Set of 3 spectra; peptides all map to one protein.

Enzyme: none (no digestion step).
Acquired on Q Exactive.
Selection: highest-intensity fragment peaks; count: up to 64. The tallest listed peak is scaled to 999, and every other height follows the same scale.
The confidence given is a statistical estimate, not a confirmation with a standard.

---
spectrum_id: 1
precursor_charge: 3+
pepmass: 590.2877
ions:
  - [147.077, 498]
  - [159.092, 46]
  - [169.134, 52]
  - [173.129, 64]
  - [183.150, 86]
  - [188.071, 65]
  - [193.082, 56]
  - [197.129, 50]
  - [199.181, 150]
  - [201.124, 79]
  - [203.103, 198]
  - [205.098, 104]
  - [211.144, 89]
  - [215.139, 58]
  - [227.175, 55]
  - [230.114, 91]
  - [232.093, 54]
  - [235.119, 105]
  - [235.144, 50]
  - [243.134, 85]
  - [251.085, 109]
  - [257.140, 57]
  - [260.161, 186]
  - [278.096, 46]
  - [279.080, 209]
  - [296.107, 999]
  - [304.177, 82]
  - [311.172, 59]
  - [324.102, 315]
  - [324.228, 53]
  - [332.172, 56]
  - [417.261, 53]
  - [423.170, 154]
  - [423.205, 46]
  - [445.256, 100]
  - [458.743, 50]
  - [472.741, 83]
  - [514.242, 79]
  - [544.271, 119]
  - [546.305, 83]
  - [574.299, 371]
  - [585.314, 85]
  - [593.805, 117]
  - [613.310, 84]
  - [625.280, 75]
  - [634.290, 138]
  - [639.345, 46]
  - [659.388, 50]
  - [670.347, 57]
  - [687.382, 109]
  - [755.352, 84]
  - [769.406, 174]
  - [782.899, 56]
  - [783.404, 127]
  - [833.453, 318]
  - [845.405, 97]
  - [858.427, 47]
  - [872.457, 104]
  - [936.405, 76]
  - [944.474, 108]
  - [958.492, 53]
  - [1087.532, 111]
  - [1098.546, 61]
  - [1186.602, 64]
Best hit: C[Carbamidomethyl]YVTQFHPPHIEIQ
ID confidence: 99%
Assigned peaks: 147.077 = y1; 260.161 = y2; 639.345 = y5; 833.453 = y7; 324.102 = b2; 423.170 = b3; 936.405 = b7; 634.290 = b10++; 755.352 = b12++; 243.134 = y2-NH3; 311.172 = y5-H2O++; 625.280 = b10-H2O++; 296.107 = a2; 173.129 = int(VT-CO); 201.124 = int(VT); 230.114 = int(TQ); 235.119 = int(HP); 332.172 = int(HPP); 445.256 = int(PPHI); 514.242 = int(TQFH); 574.299 = int(PPHIE); 687.382 = int(PPHIEI)

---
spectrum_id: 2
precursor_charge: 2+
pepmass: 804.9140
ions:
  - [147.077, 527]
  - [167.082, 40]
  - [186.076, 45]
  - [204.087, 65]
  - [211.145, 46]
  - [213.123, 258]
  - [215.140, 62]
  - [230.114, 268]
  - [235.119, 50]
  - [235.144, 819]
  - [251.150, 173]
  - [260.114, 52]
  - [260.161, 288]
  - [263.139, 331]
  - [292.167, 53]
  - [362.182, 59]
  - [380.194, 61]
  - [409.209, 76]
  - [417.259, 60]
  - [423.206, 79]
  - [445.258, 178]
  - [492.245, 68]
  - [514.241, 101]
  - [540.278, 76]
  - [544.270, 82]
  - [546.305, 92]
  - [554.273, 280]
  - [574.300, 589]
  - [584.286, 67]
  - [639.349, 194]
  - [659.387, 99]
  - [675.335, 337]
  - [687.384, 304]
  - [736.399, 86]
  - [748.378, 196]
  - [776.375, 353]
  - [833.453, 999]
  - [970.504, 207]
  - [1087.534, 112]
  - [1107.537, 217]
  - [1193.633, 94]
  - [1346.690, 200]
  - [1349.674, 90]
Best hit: YVTQFHPPHIEIQ
ID confidence: 99%
Assigned peaks: 147.077 = y1; 260.161 = y2; 639.349 = y5; 736.399 = y6; 833.453 = y7; 970.504 = y8; 1346.690 = y11; 263.139 = b2; 492.245 = b4; 776.375 = b6; 1107.537 = b9; 554.273 = b9++; 1349.674 = b11; 675.335 = b11++; 235.144 = a2; 748.378 = a6; 230.114 = int(TQ); 235.119 = int(HP); 251.150 = int(HI); 362.182 = int(HIE-H2O); 380.194 = int(HIE); 445.258 = int(PPHI); 514.241 = int(TQFH); 574.300 = int(PPHIE); 687.384 = int(PPHIEI)

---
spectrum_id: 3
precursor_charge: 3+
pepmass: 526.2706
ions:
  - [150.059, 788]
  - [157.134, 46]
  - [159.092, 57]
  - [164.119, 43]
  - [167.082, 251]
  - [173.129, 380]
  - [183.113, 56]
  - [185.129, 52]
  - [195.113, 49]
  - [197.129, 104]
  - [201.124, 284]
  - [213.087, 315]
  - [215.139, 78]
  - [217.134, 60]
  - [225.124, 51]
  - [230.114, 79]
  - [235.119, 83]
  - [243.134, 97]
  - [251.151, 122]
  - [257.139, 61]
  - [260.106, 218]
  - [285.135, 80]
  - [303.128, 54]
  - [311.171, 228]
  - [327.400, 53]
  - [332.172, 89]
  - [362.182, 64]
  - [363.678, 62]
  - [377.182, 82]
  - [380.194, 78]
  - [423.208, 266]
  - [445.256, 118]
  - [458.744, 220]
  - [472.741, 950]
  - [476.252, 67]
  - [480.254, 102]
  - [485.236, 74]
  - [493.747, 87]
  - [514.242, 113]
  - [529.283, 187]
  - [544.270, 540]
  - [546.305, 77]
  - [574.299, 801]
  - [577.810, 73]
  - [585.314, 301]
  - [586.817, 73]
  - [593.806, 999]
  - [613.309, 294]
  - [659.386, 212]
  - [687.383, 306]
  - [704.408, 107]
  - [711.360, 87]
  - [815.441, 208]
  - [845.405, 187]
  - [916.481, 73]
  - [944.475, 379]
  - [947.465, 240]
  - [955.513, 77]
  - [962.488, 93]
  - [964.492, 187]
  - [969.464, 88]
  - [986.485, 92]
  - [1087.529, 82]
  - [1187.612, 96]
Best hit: VTQFHPPHIEIQM
ID confidence: 99%
Assigned peaks: 150.059 = y1; 964.492 = y8; 201.124 = b2; 476.252 = b4; 613.309 = b5; 944.475 = b8; 472.741 = b8++; 529.283 = b9++; 593.806 = b10++; 260.106 = y2-H2O; 377.182 = y6-NH3++; 947.465 = y8-NH3; 183.113 = b2-H2O; 311.171 = b3-H2O; 173.129 = a2; 585.314 = a5; 916.481 = a8; 195.113 = int(PP); 215.139 = int(IE-CO); 225.124 = int(IE-H2O); 230.114 = int(TQ); 235.119 = int(HP); 243.134 = int(IE); 251.151 = int(HI); 257.139 = int(FH-CO); 285.135 = int(FH); 332.172 = int(HPP); 362.182 = int(HIE-H2O); 380.194 = int(HIE); 445.256 = int(PPHI); 514.242 = int(TQFH); 574.299 = int(PPHIE); 687.383 = int(PPHIEI)

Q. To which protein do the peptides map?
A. Beta-2-microglobulin (B2m, P01887, Mus musculus).

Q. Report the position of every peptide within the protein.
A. CYVTQFHPPHIEIQ (45-58), YVTQFHPPHIEIQ (46-58), VTQFHPPHIEIQM (47-59).

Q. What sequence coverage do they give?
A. The protein has 119 residues and they cover 15 of them (13%).